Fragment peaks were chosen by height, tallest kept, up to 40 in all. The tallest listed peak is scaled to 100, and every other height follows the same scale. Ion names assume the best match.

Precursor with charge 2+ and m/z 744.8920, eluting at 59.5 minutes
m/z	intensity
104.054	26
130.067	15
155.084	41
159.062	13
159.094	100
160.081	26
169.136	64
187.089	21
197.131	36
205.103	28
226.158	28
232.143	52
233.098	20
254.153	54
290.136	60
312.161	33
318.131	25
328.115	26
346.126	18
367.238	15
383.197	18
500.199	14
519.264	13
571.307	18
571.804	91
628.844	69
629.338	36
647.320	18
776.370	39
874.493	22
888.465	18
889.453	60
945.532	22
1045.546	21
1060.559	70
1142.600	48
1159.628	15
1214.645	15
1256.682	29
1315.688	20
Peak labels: 571.804 = y11-NH3++; 1060.559 = y10+; 628.844 = y12++; 1142.600 = y11-NH3+; 312.161 = int(PVD); 1256.682 = y12+; 205.103 = a2+; 104.054 = immonium M; 945.532 = y9+; 874.493 = y8+; 233.098 = b2+; 383.197 = int(PVDA); 571.307 = y11-H2O++; 1159.628 = y11+
Best match: MTPVDAMNALNALK
How sure: strong
Theoretical neutral mass: 1487.7476 Da
Precursor mass error: +14.7 ppm
Cleavages seen: 5 of 13
Neutral mass: 1487.769 Da
Residues whose order the peaks leave open: M1-T2, M7-K14

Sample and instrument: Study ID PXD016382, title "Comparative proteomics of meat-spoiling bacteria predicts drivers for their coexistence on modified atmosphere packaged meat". Recorded for this sample: material: bacterial cells; medium: meat simulation medium; time: exponential growth phase. enzyme=trypsin. The peptide ions were fragmented by HCD; the mass spectrometer was Q Exactive HF-X.